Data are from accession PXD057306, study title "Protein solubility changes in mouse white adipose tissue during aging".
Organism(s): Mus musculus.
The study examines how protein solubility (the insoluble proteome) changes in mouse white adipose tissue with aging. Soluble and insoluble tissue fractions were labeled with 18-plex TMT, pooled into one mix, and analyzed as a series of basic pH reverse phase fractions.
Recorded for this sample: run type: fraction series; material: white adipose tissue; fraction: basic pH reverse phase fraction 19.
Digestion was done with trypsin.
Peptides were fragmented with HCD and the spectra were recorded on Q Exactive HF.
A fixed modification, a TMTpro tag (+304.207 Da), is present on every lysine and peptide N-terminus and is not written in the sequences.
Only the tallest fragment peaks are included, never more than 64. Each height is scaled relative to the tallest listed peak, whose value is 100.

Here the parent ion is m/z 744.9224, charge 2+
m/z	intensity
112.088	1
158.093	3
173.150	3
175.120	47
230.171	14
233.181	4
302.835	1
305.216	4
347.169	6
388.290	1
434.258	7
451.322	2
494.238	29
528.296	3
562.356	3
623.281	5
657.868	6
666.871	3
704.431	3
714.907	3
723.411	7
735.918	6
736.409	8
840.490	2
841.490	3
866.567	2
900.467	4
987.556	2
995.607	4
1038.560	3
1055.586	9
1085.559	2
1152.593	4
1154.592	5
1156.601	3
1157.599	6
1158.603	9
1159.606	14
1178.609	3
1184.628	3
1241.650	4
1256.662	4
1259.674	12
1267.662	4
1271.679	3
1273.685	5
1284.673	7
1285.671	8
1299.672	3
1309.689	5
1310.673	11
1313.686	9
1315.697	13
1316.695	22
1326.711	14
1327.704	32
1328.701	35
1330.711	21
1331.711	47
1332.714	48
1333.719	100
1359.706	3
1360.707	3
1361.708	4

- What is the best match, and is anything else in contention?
  EKEFGDR
Conf.: 98%

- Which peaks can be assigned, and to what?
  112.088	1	Imm-R-NH3
158.093	3	y1-NH3
173.150	3	?
175.120	47	y1
230.171	14	?
233.181	4	?
302.835	1	?
305.216	4	intact tag
347.169	6	y3
388.290	1	?
434.258	7	b1
451.322	2	?
494.238	29	y4
528.296	3	y6(2+)
562.356	3	?
623.281	5	y5
657.868	6	b6(2+)
666.871	3	?
704.431	3	?
714.907	3	?
723.411	7	?
735.918	6	parent-H2O(2+)
736.409	8	parent-NH3(2+)
840.490	2	?
841.490	3	?
866.567	2	b2
900.467	4	?
987.556	2	?
995.607	4	b3
1038.560	3	y6-NH3
1055.586	9	y6
1085.559	2	?
1152.593	4	?
1154.592	5	?
1156.601	3	?
1157.599	6	?
1158.603	9	?
1159.606	14	?
1178.609	3	?
1184.628	3	?
1241.650	4	?
1256.662	4	?
1259.674	12	?
1267.662	4	?
1271.679	3	?
1273.685	5	?
1284.673	7	?
1285.671	8	?
1299.672	3	?
1309.689	5	?
1310.673	11	?
1313.686	9	?
1315.697	13	?
1316.695	22	?
1326.711	14	?
1327.704	32	?
1328.701	35	?
1330.711	21	?
1331.711	47	?
1332.714	48	?
1333.719	100	?
1359.706	3	?
1360.707	3	?
1361.708	4	?

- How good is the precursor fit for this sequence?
  The m/z calculates to 744.9187, so the error is +4.9 ppm.

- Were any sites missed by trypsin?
  Yes, 1: after K2.